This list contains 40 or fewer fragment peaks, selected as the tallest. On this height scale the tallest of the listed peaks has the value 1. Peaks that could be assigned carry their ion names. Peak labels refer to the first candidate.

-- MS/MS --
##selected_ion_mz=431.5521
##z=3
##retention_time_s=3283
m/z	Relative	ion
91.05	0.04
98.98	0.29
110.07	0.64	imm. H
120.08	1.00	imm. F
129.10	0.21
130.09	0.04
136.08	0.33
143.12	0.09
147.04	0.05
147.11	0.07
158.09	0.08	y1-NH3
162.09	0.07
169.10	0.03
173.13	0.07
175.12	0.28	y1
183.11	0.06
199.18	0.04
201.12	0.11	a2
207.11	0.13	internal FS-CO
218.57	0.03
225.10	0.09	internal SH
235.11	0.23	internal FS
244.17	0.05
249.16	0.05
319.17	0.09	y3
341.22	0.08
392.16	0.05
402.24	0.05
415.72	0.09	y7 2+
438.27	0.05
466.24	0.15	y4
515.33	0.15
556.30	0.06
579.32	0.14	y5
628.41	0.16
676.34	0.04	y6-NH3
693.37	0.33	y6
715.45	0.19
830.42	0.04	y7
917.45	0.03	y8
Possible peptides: {"IDFSHNLFSGR": 0.75, "LDFSHNLFSGR": 0.25}
Neutral mass: 1291.634 Da

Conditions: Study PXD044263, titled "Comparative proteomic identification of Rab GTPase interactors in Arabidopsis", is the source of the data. Origin (species): Arabidopsis thaliana. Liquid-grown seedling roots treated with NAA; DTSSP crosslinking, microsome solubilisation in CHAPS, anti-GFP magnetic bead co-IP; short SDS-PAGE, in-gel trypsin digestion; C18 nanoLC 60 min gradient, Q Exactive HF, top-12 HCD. Sample conditions: strain: Col-0; material: roots; treatment: naphthyl acetic acid; dose: 5 µM; time: 3 days after treatment (17 days growth); medium: 0.3x Murashige and Skoog, 1% sucrose, liquid; extract: anti-GFP co-immunoprecipitation of crosslinked microsomes. The digestion used trypsin.